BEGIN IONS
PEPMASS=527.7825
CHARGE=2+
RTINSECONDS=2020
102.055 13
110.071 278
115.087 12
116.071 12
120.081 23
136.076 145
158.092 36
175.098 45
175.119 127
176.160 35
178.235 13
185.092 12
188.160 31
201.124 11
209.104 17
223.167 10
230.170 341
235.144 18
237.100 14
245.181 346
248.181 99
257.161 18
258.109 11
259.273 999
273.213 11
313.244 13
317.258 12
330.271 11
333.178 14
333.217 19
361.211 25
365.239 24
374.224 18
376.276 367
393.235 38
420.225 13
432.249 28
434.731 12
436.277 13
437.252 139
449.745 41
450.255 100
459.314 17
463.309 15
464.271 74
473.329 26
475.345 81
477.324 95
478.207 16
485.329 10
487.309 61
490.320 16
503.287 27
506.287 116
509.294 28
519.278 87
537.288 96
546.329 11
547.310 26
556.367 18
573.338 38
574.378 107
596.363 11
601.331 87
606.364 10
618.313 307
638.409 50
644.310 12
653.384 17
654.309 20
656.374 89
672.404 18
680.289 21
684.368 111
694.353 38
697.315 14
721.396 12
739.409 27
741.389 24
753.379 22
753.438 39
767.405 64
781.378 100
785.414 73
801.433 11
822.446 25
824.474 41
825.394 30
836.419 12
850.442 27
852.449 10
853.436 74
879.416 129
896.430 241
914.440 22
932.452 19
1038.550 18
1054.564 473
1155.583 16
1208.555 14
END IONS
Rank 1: [TMT6plex]-MAADYVR
Estimated confidence: 99%
Formula: C43[13C]4H76N11[15N]O13S; Monoisotopic mass: 1053.5480 Da; Error: +2.3 ppm; Explained intensity: 27%; Backbone bonds with an ion: 6 of 6; Protein: Inner spore coat protein H (cotH, Q45535); Residues: 265-271; Organism: Bacillus subtilis; Order taken from the database: none
What each peak is: 175.12 -> y1; 437.25 -> y3; 694.35 -> y6; 361.21 -> b1; 432.25 -> b2; 503.29 -> b3; 618.31 -> b4; 781.38 -> b5; 158.09 -> y1-NH3; 257.16 -> y2-NH3; 420.23 -> y3-NH3; 333.22 -> a1; 753.38 -> a5; 1054.56 -> precursor; 136.08 -> imm. Y; 230.17 -> whole tag

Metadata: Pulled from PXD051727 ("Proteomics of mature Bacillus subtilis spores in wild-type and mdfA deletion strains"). The sample was sourced from Bacillus subtilis PY79. Experimental condition: strain: PY79; material: mature spores; extract: high pH reversed-phase peptide fraction; fraction: 2. The protease used was trypsin. Instrument for these spectra: Orbitrap Fusion.